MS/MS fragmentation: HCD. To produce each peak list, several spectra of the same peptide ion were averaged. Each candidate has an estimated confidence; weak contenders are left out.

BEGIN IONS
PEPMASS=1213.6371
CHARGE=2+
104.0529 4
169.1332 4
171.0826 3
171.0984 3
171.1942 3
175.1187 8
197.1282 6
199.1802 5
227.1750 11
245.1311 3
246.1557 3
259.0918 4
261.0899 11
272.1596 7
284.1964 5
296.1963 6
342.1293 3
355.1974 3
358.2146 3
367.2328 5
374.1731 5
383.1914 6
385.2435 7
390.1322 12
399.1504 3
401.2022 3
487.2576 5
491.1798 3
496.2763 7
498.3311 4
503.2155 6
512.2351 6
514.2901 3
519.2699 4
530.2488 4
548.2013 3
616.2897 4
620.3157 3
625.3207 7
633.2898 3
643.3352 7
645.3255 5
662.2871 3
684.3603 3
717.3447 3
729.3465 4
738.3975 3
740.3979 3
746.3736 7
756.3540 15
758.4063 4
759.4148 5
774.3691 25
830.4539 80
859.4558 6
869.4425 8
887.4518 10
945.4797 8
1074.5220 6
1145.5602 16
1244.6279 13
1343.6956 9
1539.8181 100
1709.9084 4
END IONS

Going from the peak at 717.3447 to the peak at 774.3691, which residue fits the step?
Between the peaks lies a gap of 57.0244, matching glycine (G), for which the residue mass is 57.0215.

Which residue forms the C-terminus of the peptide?
R = arginine.

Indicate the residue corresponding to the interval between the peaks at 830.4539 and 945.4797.
Gap: 115.0258 | Match: aspartate (D) | Residue mass: 115.0269

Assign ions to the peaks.
175.1187 y1 +R, 246.1557 y2 +A, 519.2699 y4 +C(pam)V, 620.3157 y5 +T, 830.4539 y7 +PL, 945.4797 y8 +D, 1074.5220 y9 +E, 1145.5602 y10 +A, 1244.6279 y11 +V, 1343.6956 y12 +V, 1539.8181 y14 +PV, 1709.9084 y16 +GI, 227.1750 b2 +LL, 358.2146 b3 +M, 487.2576 b4 +E, 717.3447 b6 +ET, 774.3691 b7 +G, 887.4518 b8 +I, 756.3540 b7-H2O, 869.4425 b8-H2O, 199.1802 a2, 746.3736 a7, 859.4558 a8, 169.1332 internal-PV-CO, 197.1282 internal-PV, 245.1311 internal-LM, 259.0918 internal-EE, 261.0899 internal-ME, 272.1596 internal-TGI, 296.1963 internal-PVV, 342.1293 internal-EDP, 367.2328 internal-GIPV, 374.1731 internal-LME, 390.1322 internal-MEE, 401.2022 internal-ETGI, 491.1798 internal-MEET, 503.2155 internal-LMEE, 104.0529 imm(M)

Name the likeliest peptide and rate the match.
1) LLMEETGIPVVVAEDPLTC(pam)VAR (almost certain)

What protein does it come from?
Cell shape-determining protein MreB (mreB, P0A9X4), residues 306 to 327.